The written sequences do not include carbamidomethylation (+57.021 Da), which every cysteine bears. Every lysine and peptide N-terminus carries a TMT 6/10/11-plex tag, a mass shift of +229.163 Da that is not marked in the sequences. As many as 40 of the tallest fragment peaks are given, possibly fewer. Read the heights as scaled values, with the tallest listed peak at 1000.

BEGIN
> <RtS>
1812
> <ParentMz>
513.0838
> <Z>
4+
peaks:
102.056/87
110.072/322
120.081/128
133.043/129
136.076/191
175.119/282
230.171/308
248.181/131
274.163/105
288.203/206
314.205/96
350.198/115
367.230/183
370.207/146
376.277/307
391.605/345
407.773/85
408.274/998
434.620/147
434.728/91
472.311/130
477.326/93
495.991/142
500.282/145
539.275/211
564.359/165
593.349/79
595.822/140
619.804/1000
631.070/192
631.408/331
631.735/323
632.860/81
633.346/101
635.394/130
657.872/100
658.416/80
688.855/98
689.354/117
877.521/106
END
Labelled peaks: 391.605 b4+++ | 230.171 tag ion | 376.277 y1+ | 564.359 y3+ | 434.620 b5+++ | 495.991 b7+++ | 635.394 y4+ | 472.311 b6+++ | 877.521 y6+ | 477.326 y2+ | 102.056 immonium E
Sequence: KLKDELASTK
Confidence: near certain, 99%
Elemental formula: C81[13C]16H169N17[15N]4O25
Monoisotopic mass: 2048.3017 Da
Mass error: +2.2 ppm
Bond coverage: 6 of 9
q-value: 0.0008
Organism: Rattus norvegicus

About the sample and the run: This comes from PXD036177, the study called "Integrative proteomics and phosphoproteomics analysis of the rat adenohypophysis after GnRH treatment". The origin of the sample is Rattus norvegicus. Sample conditions: material: adenohypophysis; multiplexed conditions: negative control and GnRH (gonadorelin) treated. Peptides were generated by digestion with trypsin. MS2 spectra: HCD, acquired on Q Exactive HF.